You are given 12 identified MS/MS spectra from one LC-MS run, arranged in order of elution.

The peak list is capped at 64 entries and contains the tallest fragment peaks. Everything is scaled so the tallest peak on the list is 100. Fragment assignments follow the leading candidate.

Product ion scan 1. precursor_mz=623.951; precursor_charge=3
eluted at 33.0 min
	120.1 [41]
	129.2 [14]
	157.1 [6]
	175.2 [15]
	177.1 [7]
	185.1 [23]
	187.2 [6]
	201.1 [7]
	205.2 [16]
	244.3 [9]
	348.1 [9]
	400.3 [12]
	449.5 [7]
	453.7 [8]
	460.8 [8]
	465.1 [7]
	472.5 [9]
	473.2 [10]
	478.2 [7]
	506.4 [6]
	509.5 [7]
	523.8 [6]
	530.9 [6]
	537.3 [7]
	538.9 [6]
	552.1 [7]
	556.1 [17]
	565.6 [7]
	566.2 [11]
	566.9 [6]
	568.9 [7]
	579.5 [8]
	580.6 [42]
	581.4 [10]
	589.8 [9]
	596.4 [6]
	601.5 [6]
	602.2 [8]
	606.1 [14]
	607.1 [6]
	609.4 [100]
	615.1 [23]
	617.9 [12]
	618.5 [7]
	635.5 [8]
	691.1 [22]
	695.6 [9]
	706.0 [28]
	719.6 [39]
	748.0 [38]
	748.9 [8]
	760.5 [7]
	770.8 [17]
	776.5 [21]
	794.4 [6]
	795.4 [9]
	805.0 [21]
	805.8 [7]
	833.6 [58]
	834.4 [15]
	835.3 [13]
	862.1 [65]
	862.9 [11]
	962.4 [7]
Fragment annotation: Imm-F (120.1), y1-H2O (157.1), y1 (175.2), a2 (177.1), b2 (205.2), b3-H2O (244.3), a5 (348.1), y4 (400.3), y11++ (523.8), y20+++ or y5 (556.1), y13++ (580.6), y14++ (609.4), y15++ (691.1), y16++ (719.6), y17++ (748.0), y18++ (776.5), y19++ (805.0), y20++ (833.6), y21++ (862.1)
Assignment: FGGGGGGYGGGGGGGFDRGPAR
Conf.: confident
Elemental formula: C79H112N28O26; Theoretical neutral mass: 1868.8303 Da; Bonds covered: 12 of 21; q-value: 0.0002

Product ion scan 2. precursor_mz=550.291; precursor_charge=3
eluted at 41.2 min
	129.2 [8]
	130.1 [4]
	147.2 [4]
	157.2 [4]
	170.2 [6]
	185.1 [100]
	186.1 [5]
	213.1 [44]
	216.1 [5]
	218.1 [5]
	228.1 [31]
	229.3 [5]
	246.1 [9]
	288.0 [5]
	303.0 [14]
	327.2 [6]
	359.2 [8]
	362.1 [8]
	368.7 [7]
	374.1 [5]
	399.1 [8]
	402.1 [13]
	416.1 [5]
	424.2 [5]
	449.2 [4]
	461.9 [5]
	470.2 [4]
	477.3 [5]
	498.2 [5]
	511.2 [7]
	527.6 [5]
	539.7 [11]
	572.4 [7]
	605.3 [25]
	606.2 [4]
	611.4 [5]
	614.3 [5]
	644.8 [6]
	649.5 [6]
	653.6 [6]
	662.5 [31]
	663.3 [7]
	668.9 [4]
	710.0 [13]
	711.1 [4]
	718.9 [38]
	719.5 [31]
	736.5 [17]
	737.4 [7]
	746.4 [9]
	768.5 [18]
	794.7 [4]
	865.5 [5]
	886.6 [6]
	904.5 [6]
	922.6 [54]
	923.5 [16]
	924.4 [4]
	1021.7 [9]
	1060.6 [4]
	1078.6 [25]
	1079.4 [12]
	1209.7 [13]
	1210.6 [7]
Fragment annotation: y1-H2O (129.2), y1 (147.2), a2 (185.1), b2 (213.1), y7++ (368.7), y9++ (461.9), y4 (477.3), y11++ (539.7), y12++ (605.3), b6-NH3 (611.4), y6 (649.5), y13++ (662.5), y14-H2O++ (710.0), y14++ (718.9), y7 (736.5), y7 iso1 (737.4), y15++ (768.5), y8 (865.5), y9-H2O (904.5), y9 (922.6), y9 iso1 (923.5), y10 (1021.7), y11-H2O (1060.6), y11 (1078.6), y12 (1209.7), y12 iso1 (1210.6)
Assignment: IVINMGVGESTADSKK
Conf.: confident
Elemental formula: C69H121N19O25S; Theoretical neutral mass: 1647.8502 Da; Bonds covered: 12 of 15; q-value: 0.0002

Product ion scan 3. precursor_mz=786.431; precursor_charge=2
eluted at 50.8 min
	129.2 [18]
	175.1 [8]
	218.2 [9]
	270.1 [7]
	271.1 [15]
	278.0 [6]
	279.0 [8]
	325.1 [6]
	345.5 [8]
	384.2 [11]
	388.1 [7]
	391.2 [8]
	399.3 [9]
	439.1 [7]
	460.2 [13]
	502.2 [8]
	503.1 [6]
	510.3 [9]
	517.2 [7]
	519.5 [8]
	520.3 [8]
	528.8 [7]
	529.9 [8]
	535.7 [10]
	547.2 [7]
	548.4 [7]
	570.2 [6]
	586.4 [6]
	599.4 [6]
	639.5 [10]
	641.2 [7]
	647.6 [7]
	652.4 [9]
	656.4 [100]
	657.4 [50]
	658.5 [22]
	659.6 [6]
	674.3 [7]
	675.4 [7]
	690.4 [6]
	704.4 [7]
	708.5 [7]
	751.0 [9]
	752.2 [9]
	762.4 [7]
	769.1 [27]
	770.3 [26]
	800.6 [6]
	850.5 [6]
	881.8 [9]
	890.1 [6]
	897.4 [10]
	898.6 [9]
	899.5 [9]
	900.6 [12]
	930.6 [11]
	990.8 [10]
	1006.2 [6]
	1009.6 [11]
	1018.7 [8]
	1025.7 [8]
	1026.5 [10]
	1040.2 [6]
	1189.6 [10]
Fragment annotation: y1-H2O (129.2), y2 (218.2), b3 (270.1), b4 (384.2), y4 (460.2), b5 (547.2), y6 (656.4), y6 iso1 (657.4), b6 (675.4), y8 (897.4), y9 (1025.7)
Assignment: LGVNYQQIPVNQAK
Conf.: confident
Elemental formula: C70H114N20O21; Theoretical neutral mass: 1570.8467 Da; Bonds covered: 7 of 13; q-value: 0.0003

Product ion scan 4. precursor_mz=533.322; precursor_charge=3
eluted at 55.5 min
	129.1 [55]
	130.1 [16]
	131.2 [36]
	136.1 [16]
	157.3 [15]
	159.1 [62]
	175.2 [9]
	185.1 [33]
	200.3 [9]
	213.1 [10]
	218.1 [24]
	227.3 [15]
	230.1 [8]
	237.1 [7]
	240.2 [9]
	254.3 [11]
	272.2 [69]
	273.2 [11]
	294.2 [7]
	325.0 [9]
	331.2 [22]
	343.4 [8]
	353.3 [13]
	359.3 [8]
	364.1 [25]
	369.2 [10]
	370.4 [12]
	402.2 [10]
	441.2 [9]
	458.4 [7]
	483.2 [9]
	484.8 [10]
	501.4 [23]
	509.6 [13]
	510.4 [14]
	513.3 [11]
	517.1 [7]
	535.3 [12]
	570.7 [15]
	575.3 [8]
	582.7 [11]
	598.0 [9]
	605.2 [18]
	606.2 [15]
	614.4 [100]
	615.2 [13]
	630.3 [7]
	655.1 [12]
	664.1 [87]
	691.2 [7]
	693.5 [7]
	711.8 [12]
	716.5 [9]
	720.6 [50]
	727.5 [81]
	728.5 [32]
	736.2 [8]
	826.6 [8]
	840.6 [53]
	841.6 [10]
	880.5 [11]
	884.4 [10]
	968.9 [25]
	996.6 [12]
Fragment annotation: y1-H2O (129.1), a2 (131.2), b2 (159.1), y2 (218.1), b3 (272.2), y3 (331.2), b4-H2O (353.3), b5 (458.4), y9++ or b10++ (484.8), y5 (501.4), y10++ (535.3), y12++ (614.4), y13++ (664.1), b14++ (691.2), y14++ (720.6), y7 (727.5), y7 iso1 (728.5), y8 (840.6), y8 iso1 (841.6)
Assignment: SALVSATKLPEAVIAK
Conf.: confident
Elemental formula: C72H128N18O22; Theoretical neutral mass: 1596.9451 Da; Bonds covered: 10 of 15; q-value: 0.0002

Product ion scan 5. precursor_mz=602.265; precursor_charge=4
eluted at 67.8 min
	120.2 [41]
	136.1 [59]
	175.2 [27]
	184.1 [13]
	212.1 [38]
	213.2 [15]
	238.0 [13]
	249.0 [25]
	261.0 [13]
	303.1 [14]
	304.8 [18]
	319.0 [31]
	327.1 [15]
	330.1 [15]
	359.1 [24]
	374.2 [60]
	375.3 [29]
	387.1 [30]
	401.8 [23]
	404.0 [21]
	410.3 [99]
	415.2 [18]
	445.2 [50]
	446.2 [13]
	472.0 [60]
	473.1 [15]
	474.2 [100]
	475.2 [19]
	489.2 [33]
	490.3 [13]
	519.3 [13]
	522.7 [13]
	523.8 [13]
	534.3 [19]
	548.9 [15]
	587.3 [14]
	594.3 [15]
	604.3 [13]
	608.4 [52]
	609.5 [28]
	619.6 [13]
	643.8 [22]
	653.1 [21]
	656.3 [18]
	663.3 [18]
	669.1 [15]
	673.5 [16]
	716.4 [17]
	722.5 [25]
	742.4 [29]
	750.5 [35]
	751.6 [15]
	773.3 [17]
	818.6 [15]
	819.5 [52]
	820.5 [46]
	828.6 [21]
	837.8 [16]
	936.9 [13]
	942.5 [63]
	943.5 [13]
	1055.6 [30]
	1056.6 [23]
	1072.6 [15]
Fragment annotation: Imm-F (120.2), Imm-Y (136.1), y1 (175.2), y6++ (304.8), b4 (319.0), b6-H2O (445.2), b6-H2O iso1 (446.2), b7 (534.3), y20+++ (587.3), y6 (608.4), y6 iso1 (609.5), y8 (722.5), y22++ (936.9)
Assignment: FGGGGSAGGNRFGGGGGGYGGGGGGGFDR
Conf.: probable
Elemental formula: C100H140N36O35; Theoretical neutral mass: 2405.0282 Da; Bonds covered: 6 of 28; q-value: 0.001

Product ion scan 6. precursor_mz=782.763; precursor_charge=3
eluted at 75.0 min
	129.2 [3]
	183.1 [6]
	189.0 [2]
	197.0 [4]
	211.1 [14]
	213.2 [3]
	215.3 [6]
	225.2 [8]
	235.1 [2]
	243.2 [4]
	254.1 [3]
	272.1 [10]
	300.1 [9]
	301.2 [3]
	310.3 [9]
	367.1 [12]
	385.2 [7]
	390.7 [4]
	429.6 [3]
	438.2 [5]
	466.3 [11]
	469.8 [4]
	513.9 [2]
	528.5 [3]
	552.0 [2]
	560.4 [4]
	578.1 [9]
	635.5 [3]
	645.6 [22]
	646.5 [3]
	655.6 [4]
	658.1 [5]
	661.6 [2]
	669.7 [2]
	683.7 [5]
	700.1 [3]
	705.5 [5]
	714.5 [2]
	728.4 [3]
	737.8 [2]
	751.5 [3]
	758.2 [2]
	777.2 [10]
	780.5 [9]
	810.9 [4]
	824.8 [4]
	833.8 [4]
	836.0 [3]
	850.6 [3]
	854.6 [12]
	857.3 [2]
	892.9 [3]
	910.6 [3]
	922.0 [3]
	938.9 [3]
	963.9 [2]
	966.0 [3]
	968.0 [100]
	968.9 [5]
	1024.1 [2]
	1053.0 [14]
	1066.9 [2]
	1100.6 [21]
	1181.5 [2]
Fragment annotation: b2-H2O (225.2), b2 (243.2), a3 (272.1), b3 (300.1), y18+++ (645.6), y8 (780.5), y16++ (854.6), y18++ (968.0), y19++ (1024.1), y20++ (1053.0)
Assignment: ELGLPESFVGRHPFPGPGLAIR
Conf.: probable
Elemental formula: C109H168N30O28; Theoretical neutral mass: 2345.2644 Da; Bonds covered: 5 of 21; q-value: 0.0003

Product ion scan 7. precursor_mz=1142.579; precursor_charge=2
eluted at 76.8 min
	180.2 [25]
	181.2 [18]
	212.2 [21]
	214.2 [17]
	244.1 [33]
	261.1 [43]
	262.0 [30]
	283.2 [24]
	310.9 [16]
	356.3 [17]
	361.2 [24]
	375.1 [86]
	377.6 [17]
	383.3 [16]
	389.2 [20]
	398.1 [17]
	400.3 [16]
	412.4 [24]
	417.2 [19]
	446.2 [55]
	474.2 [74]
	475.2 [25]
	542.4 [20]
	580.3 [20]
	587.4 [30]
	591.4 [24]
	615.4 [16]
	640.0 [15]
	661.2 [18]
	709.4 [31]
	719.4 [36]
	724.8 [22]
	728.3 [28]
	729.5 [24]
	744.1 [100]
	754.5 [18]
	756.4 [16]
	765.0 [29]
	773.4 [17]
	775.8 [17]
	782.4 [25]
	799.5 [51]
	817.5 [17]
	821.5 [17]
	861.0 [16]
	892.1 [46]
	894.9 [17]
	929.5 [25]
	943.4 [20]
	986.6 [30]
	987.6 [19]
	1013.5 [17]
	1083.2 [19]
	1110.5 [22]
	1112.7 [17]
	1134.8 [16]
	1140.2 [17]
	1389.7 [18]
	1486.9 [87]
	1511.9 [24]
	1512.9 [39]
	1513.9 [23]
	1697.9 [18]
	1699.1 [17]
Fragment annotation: b2 (261.1), b3 (375.1), y3 (389.2), a4 (446.2), b4 (474.2), b4 iso1 (475.2), b5 (587.4), y5 (591.4), y6 (719.4), b7-NH3 or y14++ (756.4), b7 (773.4), y8 (929.5), y9 (986.6), y9 iso1 (987.6), y14 (1511.9), y16 (1697.9)
Assignment: IM[Oxidation]NVIGEPIDEAGPIQSDTLR
Conf.: confident
Elemental formula: C97H162N26O35S; Theoretical neutral mass: 2283.1417 Da; Bonds covered: 10 of 20; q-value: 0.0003

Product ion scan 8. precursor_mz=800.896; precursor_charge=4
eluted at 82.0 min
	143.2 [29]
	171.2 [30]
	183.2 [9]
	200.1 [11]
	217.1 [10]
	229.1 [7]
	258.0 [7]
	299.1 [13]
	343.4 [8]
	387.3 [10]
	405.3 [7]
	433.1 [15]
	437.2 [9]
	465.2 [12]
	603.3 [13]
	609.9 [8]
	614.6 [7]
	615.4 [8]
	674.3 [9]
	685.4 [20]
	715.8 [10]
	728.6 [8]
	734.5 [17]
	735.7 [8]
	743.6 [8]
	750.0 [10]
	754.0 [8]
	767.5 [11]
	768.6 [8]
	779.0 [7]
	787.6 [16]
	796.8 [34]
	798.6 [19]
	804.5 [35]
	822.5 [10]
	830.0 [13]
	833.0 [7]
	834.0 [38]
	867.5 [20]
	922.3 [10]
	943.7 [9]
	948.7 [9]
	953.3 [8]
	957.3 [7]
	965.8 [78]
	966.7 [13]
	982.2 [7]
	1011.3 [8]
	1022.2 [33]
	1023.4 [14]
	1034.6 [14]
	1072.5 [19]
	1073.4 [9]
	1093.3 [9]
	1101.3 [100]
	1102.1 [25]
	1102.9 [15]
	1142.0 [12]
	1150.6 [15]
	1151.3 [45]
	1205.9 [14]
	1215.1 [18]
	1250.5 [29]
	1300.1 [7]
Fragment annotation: a2 (143.2), b2 (171.2), y6++ (343.4), b6 (603.3), y5 (614.6), y6 (685.4), b15++ or y20+++ (715.8), y13++ (743.6), parent-H2O++++ (796.8), y7 (798.6), y24+++ (834.0), y17++ (922.3), y18++ (965.8), y28+++ (982.2), y29+++ (1011.3), y19++ (1022.2), b21-H2O++ or y30+++ (1034.6), y21++ (1101.3), y22++ (1150.6), y23++ (1215.1), y24++ (1250.5), y25++ (1300.1)
Assignment: VASSEEVAQVGTISANGDKEIGEMIAHAMQK
Conf.: confident
Elemental formula: C133H222N38O49S2; Theoretical neutral mass: 3199.5489 Da; Bonds covered: 14 of 30; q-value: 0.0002

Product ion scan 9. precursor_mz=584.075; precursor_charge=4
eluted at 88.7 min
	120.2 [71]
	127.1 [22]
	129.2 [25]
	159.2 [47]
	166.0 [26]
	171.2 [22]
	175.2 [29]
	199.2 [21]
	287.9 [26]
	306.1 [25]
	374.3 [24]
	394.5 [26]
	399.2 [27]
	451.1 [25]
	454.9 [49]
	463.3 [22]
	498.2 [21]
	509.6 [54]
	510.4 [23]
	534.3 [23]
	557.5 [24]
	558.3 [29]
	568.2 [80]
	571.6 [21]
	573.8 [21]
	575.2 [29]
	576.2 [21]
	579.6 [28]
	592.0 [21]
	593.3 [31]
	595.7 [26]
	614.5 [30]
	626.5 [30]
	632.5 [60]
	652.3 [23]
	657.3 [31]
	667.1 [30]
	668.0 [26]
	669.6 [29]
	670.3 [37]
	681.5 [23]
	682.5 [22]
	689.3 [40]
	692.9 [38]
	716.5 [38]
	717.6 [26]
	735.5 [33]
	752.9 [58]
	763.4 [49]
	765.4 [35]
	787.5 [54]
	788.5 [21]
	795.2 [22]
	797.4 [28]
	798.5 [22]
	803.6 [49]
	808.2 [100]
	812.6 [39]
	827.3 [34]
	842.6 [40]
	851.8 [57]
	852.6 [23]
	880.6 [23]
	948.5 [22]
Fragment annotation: Imm-F (120.2), Imm-W (159.2), y1 (175.2), y3 (374.3), y7++ (394.5), y16+++ (568.2), b11++ (575.2), y11++ (593.3), b6-H2O (614.5), b6 (632.5), y12++ (667.1), y6 (716.5), y7 (787.5), y7 iso1 (788.5), y16++ (851.8)
Assignment: KVSFAVPTGNFGDILAGWVAKR
Conf.: probable
Elemental formula: C109H169N29O28; Theoretical neutral mass: 2332.2692 Da; Bonds covered: 7 of 21; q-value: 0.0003

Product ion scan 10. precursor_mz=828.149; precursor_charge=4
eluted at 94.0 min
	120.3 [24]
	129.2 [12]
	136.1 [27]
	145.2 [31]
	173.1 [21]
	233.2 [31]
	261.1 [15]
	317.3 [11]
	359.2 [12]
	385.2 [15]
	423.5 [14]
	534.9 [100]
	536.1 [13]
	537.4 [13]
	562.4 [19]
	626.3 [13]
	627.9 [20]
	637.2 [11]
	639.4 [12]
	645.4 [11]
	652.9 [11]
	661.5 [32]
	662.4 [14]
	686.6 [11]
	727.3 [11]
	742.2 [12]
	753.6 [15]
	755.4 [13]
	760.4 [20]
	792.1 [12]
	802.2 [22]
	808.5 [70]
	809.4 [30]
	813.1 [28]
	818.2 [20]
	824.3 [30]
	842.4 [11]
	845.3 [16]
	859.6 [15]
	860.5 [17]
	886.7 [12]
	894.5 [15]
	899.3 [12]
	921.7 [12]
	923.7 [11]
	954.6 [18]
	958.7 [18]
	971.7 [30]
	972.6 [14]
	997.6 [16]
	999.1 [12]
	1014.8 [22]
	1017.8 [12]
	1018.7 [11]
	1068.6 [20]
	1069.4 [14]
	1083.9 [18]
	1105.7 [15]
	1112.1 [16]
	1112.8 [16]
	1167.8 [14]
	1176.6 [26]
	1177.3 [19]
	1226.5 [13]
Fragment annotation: Imm-F (120.3), y1-H2O (129.2), Imm-Y (136.1), a2 (145.2), b2 (173.1), b4-H2O (385.2), y9++ (534.9), y5 (562.4), b6 (645.4), y6 (661.5), y6 iso1 (662.4), b7 (760.4), y7 (808.5), y7 iso1 (809.4), y21+++ (818.2), b8 (859.6), b9 (958.7), y8 (971.7), y8 iso1 (972.6), y9 (1068.6), y9 iso1 (1069.4), y18++ (1083.9), y19++ (1112.1), y20++ (1176.6), y21++ (1226.5)
Assignment: TAETELDVVEGMQFDRGYLSPYFVTNAEK
Conf.: probable
Elemental formula: C147H221N35O50S; Theoretical neutral mass: 3308.5547 Da; Bonds covered: 12 of 28; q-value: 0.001

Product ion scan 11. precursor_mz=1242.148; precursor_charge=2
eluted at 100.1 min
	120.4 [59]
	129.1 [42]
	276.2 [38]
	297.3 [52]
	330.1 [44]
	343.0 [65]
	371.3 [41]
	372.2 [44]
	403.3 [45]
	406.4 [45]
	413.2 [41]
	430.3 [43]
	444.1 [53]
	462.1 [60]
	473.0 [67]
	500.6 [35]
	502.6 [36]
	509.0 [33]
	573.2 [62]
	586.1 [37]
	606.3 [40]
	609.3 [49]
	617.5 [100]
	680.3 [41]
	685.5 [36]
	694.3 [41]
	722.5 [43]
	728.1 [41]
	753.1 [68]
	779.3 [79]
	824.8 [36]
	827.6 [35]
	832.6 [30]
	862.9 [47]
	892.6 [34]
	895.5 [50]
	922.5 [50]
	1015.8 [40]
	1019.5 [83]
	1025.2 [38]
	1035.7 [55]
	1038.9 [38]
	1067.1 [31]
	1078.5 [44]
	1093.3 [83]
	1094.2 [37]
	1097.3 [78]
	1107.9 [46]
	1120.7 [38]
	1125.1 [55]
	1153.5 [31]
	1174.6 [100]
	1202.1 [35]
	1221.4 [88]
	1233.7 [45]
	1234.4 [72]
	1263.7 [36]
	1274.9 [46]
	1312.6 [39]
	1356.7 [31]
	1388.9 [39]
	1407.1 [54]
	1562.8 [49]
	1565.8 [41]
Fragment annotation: y1-H2O (129.1), b2 (276.2), b3-NH3 (330.1), y4 (430.3), b4-H2O (444.1), b4 (462.1), b5 (609.3), b6 (722.5), y11 (1221.4), y15 (1562.8)
Assignment: FKADFIQAGVGQFGSGWAWLAVK
Conf.: probable
Elemental formula: C120H171N29O29; Theoretical neutral mass: 2482.2798 Da; Bonds covered: 7 of 22; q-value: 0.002

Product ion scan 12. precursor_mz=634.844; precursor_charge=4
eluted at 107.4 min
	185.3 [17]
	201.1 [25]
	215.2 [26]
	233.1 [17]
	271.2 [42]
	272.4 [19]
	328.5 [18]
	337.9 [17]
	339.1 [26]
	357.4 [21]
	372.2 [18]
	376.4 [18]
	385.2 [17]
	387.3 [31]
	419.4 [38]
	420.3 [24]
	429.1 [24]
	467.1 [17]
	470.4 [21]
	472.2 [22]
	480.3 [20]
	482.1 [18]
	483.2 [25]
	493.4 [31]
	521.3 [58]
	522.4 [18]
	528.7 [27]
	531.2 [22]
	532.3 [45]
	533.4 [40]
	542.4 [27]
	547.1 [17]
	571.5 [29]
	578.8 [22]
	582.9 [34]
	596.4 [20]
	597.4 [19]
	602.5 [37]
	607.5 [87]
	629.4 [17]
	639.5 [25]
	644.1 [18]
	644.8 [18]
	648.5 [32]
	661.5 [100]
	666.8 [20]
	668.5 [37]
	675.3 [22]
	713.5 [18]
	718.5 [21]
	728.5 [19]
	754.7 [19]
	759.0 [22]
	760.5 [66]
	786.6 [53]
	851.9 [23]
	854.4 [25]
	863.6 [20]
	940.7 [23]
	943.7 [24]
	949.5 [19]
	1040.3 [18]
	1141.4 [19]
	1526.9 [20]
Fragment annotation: y2-NH3 (271.2), y3 (419.4), b4 (470.4), y4 (532.3), b10++ (582.9), b5 (607.5), b11++ (639.5), y5 (661.5), b13++ (718.5), y6 (760.5), b7-NH3 (786.6)
Assignment: LQVEHPVTEMITGLDLVELMIR
Conf.: probable
Elemental formula: C112H190N28O34S2; Theoretical neutral mass: 2535.3441 Da; Bonds covered: 9 of 21; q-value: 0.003

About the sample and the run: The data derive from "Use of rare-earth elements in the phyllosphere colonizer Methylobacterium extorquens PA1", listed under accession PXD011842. Biological source: Methylorubrum extorquens PA1. Cells lysed in 8 M urea by sonication, reduced with TCEP, alkylated with iodoacetamide, trypsin-digested, C18-desalted; nanoLC on a 50 cm EASY-Spray C18 column, Orbitrap Fusion DDA top-speed with HCD and ion-trap MS2. Sample conditions: strain: PA1; material: bacterial cells. The protease used was trypsin. The instrument in this experiment was Orbitrap Fusion; ions were fragmented by HCD. The fragment scans are low resolution (about ±0.5 m/z).